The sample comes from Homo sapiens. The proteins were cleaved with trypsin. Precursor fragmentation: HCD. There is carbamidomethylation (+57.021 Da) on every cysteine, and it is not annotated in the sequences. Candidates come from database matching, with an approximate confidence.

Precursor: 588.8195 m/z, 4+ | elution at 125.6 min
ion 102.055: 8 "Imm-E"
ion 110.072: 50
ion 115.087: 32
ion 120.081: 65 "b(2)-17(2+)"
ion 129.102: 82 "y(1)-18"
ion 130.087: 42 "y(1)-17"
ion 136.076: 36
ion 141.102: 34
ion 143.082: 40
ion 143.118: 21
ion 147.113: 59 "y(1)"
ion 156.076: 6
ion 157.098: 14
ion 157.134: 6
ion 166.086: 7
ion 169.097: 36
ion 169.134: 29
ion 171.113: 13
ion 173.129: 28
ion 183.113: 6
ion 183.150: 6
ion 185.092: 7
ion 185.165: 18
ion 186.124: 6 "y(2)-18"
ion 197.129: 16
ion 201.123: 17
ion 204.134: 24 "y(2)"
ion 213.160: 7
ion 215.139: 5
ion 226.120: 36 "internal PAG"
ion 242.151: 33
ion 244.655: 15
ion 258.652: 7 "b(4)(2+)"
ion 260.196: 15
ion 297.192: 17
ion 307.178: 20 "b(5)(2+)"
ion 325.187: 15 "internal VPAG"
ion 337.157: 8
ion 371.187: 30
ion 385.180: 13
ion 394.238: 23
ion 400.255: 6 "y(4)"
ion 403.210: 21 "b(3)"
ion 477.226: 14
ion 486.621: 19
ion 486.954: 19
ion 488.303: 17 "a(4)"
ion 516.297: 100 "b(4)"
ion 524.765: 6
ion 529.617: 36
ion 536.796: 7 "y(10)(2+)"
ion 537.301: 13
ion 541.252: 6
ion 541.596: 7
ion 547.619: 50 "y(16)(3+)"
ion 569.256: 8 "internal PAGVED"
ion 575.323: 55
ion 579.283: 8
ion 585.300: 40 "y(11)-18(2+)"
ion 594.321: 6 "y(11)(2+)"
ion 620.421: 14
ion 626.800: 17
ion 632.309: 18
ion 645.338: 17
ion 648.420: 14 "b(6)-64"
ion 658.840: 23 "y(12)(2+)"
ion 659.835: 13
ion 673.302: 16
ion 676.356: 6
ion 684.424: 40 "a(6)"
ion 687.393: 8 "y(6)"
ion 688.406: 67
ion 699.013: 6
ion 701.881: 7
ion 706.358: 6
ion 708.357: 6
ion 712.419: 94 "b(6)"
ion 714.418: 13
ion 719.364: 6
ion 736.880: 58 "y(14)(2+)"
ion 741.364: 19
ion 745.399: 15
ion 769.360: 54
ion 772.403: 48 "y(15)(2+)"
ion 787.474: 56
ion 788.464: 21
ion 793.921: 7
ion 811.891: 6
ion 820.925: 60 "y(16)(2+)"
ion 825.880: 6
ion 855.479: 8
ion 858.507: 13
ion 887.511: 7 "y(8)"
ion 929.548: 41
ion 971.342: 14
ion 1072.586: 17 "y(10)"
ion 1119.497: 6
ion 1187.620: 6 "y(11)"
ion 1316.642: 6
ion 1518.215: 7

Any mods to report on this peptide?
Yes. Mods: oxidation on M3.

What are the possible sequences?
RVM[Oxidation]IPVPAGVEDGQTVRMPVGK (confidence 0.99)

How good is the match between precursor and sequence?
The calculated value is m/z 588.8186, and the resulting error is +1.5 ppm.

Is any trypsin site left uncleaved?
Cleavage did not occur after R1 and R17; the total is 2.